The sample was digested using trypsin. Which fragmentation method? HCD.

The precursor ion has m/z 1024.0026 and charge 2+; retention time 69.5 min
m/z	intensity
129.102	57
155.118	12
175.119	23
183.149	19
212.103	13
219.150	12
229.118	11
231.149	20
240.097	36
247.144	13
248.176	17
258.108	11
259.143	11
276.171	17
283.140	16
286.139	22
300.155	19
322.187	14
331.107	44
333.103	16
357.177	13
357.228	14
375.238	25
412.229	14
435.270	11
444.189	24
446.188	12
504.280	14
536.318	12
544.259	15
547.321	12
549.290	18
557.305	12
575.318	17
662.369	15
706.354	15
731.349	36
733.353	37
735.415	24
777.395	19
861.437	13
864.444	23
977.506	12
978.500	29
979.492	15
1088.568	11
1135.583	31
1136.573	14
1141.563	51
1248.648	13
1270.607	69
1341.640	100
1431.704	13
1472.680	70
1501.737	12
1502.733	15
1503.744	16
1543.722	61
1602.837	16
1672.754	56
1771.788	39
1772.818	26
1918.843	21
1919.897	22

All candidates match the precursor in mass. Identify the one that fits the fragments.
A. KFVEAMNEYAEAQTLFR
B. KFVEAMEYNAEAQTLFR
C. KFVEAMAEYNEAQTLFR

Candidate C, KFVEAMAEYNEAQTLFR. The matched b and y ions number 15 for A, 15 for B and 18 for C.

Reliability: confident
Peaks accounted for: 175.12 -> y1; 219.15 -> internal-FV-CO; 229.12 -> internal-VE; 247.14 -> internal-FV; 248.18 -> a2; 259.14 -> b2-NH3; 276.17 -> b2; 300.16 -> internal-VEA; 322.19 -> y2; 357.23 -> b3-H2O; 375.24 -> b3; 435.27 -> y3; 504.28 -> b4; 536.32 -> y4; 547.32 -> a5; 557.31 -> b5-H2O; 575.32 -> b5; 706.35 -> b6; 735.42 -> y6; 777.40 -> b7; 978.50 -> y8; 1141.56 -> y9; 1270.61 -> y10; 1341.64 -> y11; 1472.68 -> y12; 1543.72 -> y13; 1672.75 -> y14